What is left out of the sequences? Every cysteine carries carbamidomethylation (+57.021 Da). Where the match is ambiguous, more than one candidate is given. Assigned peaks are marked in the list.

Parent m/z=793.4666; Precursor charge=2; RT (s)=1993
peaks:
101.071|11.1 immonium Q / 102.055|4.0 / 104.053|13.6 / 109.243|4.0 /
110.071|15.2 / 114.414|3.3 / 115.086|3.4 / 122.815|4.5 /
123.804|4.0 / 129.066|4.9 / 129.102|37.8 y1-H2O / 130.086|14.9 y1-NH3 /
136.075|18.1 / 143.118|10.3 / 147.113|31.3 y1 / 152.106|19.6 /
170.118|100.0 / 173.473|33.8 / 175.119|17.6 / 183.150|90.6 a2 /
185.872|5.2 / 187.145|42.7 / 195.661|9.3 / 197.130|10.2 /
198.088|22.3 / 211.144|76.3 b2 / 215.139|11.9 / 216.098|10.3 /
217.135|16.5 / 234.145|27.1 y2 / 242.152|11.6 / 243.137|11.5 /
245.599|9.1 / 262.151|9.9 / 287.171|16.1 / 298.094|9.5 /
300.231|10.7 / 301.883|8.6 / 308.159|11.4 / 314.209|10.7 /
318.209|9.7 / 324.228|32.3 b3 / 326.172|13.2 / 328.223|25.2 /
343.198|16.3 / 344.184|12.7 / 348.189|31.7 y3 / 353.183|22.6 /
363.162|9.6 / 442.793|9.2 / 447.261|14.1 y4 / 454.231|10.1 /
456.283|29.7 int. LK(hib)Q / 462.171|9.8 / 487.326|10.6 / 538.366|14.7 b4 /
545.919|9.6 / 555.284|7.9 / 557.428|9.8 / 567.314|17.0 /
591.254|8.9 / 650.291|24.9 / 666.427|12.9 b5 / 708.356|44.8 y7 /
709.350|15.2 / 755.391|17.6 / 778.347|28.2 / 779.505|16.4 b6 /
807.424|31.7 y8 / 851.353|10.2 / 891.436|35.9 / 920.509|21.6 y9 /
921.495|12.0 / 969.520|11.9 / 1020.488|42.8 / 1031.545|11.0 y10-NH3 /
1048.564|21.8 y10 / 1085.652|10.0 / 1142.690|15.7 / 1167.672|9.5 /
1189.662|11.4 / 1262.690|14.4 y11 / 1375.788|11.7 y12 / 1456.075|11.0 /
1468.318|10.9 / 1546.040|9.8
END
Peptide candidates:
#1 PILK(hib)QLVSSSVNSK (high)
Modified residues: hydroxyisobutyrylation on K4
Monoisotopic mass: 1584.9087 Da
Explained intensity: 38%
Protein match: Cdc42 effector protein 4 (Cdc42ep4, Q9JM96)
Taxon: Mus musculus
Neutral mass: 1584.919 Da
Stretches of unproven order: P1-I2

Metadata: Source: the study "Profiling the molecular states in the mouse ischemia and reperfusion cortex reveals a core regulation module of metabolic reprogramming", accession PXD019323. Sample origin: Mus musculus. The study examines how lactate accumulating during the ischemia stage of ischemic stroke affects brain injury through protein lysine lactylation. Label-free proteome and lactylproteome profiling compared mouse ischemic cortex from sham mice, mice after 6 h ischemia, and mice after 1.5 h ischemia plus 24 h reperfusion, with three replicates per group. Protein digestion was performed with trypsin. Instrument: Q Exactive Plus (fragmentation by HCD).